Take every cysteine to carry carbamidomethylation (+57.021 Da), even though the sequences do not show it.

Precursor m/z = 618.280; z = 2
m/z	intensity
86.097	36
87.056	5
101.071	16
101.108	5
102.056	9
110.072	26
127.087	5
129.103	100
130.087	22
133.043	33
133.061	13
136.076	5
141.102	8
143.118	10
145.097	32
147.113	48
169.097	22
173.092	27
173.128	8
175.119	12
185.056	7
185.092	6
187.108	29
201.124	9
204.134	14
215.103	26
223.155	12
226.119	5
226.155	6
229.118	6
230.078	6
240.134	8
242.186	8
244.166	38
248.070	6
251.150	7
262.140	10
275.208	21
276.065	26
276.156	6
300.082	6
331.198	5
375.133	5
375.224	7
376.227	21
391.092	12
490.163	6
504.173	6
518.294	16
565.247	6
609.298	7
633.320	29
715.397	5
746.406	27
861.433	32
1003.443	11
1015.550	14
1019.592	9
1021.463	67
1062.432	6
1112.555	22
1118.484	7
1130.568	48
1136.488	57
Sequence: VDCDLDNEKK (99%)
Modifications: only the fixed ones; Formula: C49H82N14O21S; Share of listed intensity explained: 54%; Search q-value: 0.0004; Stretches of unproven order: N7-E8
Annotated peaks:
- L/I immonium, 86.10
- N immonium, 87.06
- K immonium, 101.11
- E immonium, 102.06
- y1-H2O, 129.10
- y1-NH3, 130.09
- C(cam) immonium, 133.04
- y1, 147.11
- a2, 187.11
- b2, 215.10
- y2, 275.21
- b3, 375.13
- int. DCD, 391.09
- b4, 490.16
- int. DCDL, 504.17
- y4, 518.29
- y5, 633.32
- y6, 746.41
- y7, 861.43
- y8-H2O, 1003.44
- y8, 1021.46
- y9-H2O, 1118.48
- y9, 1136.49

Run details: Sample: Mus musculus. Sample conditions: strain: NOD; material: pancreatic islets. Digestion: trypsin. Recorded on timsTOF. Note that fragments of known charge are reported as if singly charged.